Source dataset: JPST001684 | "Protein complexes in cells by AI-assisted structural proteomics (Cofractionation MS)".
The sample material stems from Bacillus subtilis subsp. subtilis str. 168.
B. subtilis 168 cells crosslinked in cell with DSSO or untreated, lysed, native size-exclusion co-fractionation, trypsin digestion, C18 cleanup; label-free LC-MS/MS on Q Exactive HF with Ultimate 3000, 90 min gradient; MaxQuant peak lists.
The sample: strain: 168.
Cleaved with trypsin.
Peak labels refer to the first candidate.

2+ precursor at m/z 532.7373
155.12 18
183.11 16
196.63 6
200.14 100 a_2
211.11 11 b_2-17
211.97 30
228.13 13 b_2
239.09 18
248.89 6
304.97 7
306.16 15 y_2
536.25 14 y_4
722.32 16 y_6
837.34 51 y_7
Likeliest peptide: NIDADTEMR (0.99)
Monoisotopic mass: 1063.4604 Da
Precursor mass error: -0.4 ppm
Bonds covered: 4 of 8
Order not fixed by the main ion series: N1-I2, A4-D5, T6-E7, M8-R9